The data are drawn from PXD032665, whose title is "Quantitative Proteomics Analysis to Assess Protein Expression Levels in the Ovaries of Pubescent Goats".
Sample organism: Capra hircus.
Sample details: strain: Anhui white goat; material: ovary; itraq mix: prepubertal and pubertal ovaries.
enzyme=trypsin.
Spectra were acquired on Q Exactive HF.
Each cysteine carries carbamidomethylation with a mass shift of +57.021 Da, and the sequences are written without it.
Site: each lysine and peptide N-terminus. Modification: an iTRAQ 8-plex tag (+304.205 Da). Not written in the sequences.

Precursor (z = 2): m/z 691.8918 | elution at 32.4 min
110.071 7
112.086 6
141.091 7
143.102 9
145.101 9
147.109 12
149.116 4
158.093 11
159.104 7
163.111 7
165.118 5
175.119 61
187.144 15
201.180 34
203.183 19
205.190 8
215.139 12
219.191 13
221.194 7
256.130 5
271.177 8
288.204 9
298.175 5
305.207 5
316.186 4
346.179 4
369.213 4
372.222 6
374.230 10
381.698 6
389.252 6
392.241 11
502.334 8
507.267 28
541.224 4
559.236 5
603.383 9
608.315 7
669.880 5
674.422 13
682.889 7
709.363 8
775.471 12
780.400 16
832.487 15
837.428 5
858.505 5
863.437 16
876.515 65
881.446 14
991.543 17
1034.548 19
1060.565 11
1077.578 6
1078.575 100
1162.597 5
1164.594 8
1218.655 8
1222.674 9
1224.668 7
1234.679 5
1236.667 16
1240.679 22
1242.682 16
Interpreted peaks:
| m/z | ion |
|---|---|
| 175.119 | y1 |
| 288.204 | y2 |
| 389.252 | y3 |
| 502.334 | y4 |
| 603.383 | y5 |
| 674.422 | y6 |
| 775.471 | y7 |
| 876.515 | y8 |
| 991.543 | y9 |
| 392.241 | b1 |
| 507.267 | b2 |
| 608.315 | b3 |
| 709.363 | b4 |
| 780.400 | b5 |
| 881.446 | b6 |
| 158.093 | y1-NH3 |
| 271.177 | y2-NH3 |
| 372.222 | y3-NH3 |
| 858.505 | y8-H2O |
| 863.437 | b6-H2O |
| 1077.578 | b8-H2O |
| 682.889 | precursor-H2O++ |
| 187.144 | int TL-CO |
| 215.139 | int TL |
| 298.175 | int TLT-H2O |
| 316.186 | int TLT |
| 112.086 | immonium R-NH3 |
First choice: SDTTATLTIR (99%)
Mods: only the fixed ones; Elemental formula: C51[13C]7H103N16[15N]O21; Calculated monoisotopic mass: 1381.7720 Da; Bonds covered: 9 of 9; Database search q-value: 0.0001; Observed mass: 1381.769 Da; Residues whose order the peaks leave open: none